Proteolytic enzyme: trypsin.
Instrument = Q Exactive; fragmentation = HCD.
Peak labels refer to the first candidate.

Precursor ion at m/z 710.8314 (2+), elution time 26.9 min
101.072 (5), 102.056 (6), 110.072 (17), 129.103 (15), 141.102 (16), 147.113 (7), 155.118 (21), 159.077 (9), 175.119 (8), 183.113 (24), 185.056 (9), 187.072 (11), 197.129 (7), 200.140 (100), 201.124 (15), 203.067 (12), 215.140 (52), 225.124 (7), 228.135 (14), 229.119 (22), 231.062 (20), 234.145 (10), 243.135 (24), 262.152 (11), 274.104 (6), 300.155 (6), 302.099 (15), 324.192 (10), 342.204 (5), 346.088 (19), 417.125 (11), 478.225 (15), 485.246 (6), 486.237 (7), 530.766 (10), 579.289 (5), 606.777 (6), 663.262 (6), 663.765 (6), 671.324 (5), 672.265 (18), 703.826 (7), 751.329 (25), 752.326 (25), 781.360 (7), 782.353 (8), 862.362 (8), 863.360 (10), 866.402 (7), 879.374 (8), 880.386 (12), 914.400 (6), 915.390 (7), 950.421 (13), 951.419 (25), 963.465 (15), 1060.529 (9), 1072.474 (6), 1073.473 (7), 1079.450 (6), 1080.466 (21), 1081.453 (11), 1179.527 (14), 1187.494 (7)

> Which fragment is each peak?
101.072: immonium Q
102.056: a1
175.119: y1
215.140: a2
225.124: b2-H2O
243.135: b2
262.152: y2
274.104: internal GTD
300.155: internal VEA
324.192: b3-H2O
342.204: b3
478.225: y4
751.329: y7
862.362: y8-NH3
879.374: y8
950.421: y9
1079.450: y10

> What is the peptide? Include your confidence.
EIVEAQGTDSESR (confidence 0.99)

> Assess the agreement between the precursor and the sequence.
Referenced to the computed m/z of 710.8312, the error is +0.3 ppm.

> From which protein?
Pinin, isoform B (Pnn, A8JQW3), residues 117 to 129.